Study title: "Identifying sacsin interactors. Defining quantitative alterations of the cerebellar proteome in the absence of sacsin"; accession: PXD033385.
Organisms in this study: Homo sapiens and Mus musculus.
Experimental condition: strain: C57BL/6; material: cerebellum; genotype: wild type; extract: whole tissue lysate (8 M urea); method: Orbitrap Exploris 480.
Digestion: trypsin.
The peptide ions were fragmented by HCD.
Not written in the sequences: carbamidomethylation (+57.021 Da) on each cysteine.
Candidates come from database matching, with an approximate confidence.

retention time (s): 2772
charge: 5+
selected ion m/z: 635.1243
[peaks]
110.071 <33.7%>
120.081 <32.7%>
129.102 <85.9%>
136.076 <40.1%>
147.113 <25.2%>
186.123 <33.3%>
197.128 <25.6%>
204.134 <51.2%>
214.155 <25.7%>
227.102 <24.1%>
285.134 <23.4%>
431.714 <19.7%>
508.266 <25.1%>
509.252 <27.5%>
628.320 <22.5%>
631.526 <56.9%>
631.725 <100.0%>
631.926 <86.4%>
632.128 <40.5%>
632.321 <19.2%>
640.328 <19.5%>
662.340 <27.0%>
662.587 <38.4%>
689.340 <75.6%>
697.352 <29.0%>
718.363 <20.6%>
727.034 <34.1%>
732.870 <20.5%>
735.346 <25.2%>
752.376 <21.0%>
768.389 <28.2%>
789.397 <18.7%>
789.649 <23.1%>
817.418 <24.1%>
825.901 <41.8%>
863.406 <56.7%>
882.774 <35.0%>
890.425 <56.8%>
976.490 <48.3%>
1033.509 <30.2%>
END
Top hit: QLFHPEQLITGKEDAANNYARGHYTIGK
Confidence: highly likely, 90%
Modified residues: none; Monoisotopic mass: 3170.5897 Da; Precursor mass error: -1.5 ppm; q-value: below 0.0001; Precursor neutral mass: 3170.585 Da; Order taken from the database: Q1-H4, P5-E6, Q7-L8, T10-K12, N18-I26
What each peak is:
p-NH3^5 631.725
p-NH3^5 13C 631.926
y1-H2O 129.102
y19+++ 689.340
p-H2O^5 631.526
y16++ 890.425
b7-NH3 863.406
y2 204.134
b8-NH3 976.490
y15++ 825.901
p-NH3^5 13C2 632.128
imm. Y 136.076
y24+++ 882.774
y20+++ 727.034
imm. H 110.071
y2-H2O 186.123
imm. F 120.081
y19++ 1033.509
y12++ 697.352
y14++ 768.389
b4-NH3 509.252
a2 214.155
y1 147.113
b6-NH3 735.346
b4-H2O 508.266
int(PE) 227.102
int(FH) 285.134
b6 752.376
y13++ 732.870
b7-H2O++ 431.714
y11++ 640.328